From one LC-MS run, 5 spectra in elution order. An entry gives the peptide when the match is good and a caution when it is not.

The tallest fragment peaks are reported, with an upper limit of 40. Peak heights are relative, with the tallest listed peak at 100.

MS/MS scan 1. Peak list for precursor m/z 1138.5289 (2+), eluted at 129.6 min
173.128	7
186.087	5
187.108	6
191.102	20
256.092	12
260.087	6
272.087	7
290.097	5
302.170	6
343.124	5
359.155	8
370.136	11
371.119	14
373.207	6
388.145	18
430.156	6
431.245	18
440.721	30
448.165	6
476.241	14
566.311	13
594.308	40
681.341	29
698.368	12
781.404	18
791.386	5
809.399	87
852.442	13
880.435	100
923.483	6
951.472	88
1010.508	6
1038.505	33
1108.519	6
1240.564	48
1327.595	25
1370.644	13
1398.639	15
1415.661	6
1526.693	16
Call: [TMT6plex]-GGSYSQAASSN[Deamidated]SAQGSDVSLTA selected as M+1 (confidence 90%)
Fragment assignments: 191.102: y(2) | 431.245: b(3) | 594.308: b(4) | 681.341: b(5) | 809.399: b(6) | 880.435: b(7) | 951.472: b(8) | 1038.505: b(9) | 1240.564: b(11) | 1327.595: b(12) | 1398.639: b(13) | 1526.693: b(14) | 373.207: y(4)-H2O | 791.386: b(6)-H2O | 1108.519: b(10)-NH3 | 566.311: a(4) | 781.404: a(6) | 852.442: a(7) | 923.483: a(8) | 1010.508: a(9) | 1370.644: a(13) | 186.087: internal-QG | 187.108: internal-VS | 260.087: internal-GSD | 272.087: internal-SSN[Deamidated]-H2O | 290.097: internal-SSN[Deamidated] | 302.170: internal-SLT | 359.155: internal-GSDV | 388.145: internal-QGSD

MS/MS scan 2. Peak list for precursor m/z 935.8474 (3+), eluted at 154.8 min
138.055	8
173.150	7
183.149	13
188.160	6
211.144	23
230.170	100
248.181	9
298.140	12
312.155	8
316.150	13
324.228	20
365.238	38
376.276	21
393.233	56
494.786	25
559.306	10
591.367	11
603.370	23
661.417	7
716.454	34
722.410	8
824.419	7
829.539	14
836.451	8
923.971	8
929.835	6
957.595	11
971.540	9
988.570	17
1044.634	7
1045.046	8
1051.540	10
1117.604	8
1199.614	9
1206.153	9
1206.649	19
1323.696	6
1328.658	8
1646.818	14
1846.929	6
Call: [TMT6plex]-YPLLLQSIGQNTEEPTEREK[TMT6plex] selected as M+2 (confidence 99%)
Fragment assignments: 376.276: y(1) | 661.417: y(3) | 988.570: y(6) | 494.786: y(6)++ | 1117.604: y(7) | 559.306: y(7)++ | 1646.818: y(12) | 1846.929: y(14) | 923.971: y(14)++ | 1206.153: y(19)++ | 393.233: b(1) | 603.370: b(3) | 716.454: b(4) | 829.539: b(5) | 957.595: b(6) | 1044.634: b(7) | 971.540: y(6)-NH3 | 365.238: a(1) | 183.149: internal-PL-CO | 211.144: internal-PL | 324.228: internal-PLL | 230.170: intact tag | 1206.649: y(19)++ isotope

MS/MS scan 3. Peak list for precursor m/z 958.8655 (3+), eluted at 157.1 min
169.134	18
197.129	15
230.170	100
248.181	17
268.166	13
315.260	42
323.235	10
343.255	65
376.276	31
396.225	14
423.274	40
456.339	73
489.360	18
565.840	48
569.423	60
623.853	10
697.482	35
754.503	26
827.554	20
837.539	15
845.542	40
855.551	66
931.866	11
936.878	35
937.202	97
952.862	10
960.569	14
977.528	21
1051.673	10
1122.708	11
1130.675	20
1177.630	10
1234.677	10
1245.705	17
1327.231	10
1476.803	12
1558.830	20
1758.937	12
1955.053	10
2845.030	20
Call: [TMT6plex]-ILLQGTPVAQM[Oxidation]TEDAVDAERLK[TMT6plex] selected as M+2 (confidence 90%); alternatively [TMT6plex]-ILLQGTPVAQ[Deamidated]M[Oxidation]TEDAVDAERLK[TMT6plex] selected as M+1 (confidence 5%)
The extra dalton could be deamidation or an isotope peak.
Fragment assignments, assuming the first: 376.276: y(1) | 489.360: y(2) | 323.235: y(3)++ | 845.542: y(5) | 423.274: y(5)++ | 960.569: y(6) | 1130.675: y(8) | 565.840: y(8)++ | 1245.705: y(9) | 343.255: b(1) | 456.339: b(2) | 569.423: b(3) | 697.482: b(4) | 754.503: b(5) | 855.551: b(6) | 1051.673: b(8) | 1122.708: b(9) | 1558.830: y(12)-CH4SO | 837.539: b(6)-H2O | 315.260: a(1) | 827.554: a(6) | 169.134: internal-PV-CO | 197.129: internal-PV | 268.166: internal-PVA | 396.225: internal-PVAQ | 230.170: intact tag

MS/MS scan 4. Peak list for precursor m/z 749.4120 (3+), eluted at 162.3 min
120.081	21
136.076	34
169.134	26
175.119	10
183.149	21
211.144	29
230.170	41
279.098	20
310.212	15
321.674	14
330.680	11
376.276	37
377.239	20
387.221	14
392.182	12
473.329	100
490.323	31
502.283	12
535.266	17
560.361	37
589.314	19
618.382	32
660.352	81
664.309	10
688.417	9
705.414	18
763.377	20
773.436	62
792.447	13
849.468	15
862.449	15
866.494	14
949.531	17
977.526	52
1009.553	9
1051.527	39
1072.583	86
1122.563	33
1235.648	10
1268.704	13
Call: [TMT6plex]-FIQSSGQPVPLVVESC[Carbamidomethyl]IR selected as M+1 (confidence 99%)
Fragment assignments: 175.119: y(1) | 535.266: y(4) | 664.309: y(5) | 763.377: y(6) | 862.449: y(7) | 1072.583: y(9) | 1268.704: y(11) | 377.239: b(1) | 490.323: b(2) | 618.382: b(3) | 705.414: b(4) | 792.447: b(5) | 849.468: b(6) | 977.526: b(7) | 949.531: a(7) | 310.212: internal-VPL | 120.081: imm F | 230.170: intact tag

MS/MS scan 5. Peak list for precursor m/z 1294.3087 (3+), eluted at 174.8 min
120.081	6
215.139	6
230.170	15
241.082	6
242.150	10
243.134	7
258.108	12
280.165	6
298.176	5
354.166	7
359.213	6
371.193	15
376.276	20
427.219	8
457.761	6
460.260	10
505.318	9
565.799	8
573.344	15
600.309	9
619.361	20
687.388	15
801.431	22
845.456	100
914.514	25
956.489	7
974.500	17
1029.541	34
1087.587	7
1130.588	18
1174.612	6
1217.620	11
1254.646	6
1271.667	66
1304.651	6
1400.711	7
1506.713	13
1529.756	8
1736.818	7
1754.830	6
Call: [TMT6plex]-ETINNLDTSSSDFTILQ[Deamidated]EIEEPSLEPENEK[TMT6plex] (confidence 50%); alternatively [TMT6plex]-ETINNLDTSSSDFTILQEIEEPSLEPENEK[TMT6plex] selected as M+1 (confidence 40%)
The extra dalton could be deamidation or an isotope peak.
Fragment assignments, assuming the first: 376.276: y(1) | 505.318: y(2) | 619.361: y(3) | 845.456: y(5) | 974.500: y(6) | 1087.587: y(7) | 1174.612: y(8) | 1271.667: y(9) | 1400.711: y(10) | 1529.756: y(11) | 359.213: b(1) | 460.260: b(2) | 573.344: b(3) | 687.388: b(4) | 801.431: b(5) | 914.514: b(6) | 1029.541: b(7) | 1130.588: b(8) | 1217.620: b(9) | 1304.651: b(10) | 1506.713: b(12) | 1754.830: b(14) | 956.489: y(6)-H2O | 1254.646: y(9)-NH3 | 1736.818: b(14)-H2O | 215.139: internal-TI | 243.134: internal-LQ[Deamidated] | 280.165: internal-PSL-H2O | 298.176: internal-PSL | 427.219: internal-EPSL | 120.081: imm F | 230.170: intact tag

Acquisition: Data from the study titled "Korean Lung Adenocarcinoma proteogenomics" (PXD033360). The sample material stems from Homo sapiens. Experimental condition: material: lung tissue; clinical group: never-smoker lung adenocarcinoma without EGFR or ALK alteration; extract: tryptic peptides, high-pH reversed-phase fraction, global proteome; fraction: 11. The proteins underwent trypsin digestion. Fragmentation was carried out by HCD, with Q Exactive as the instrument.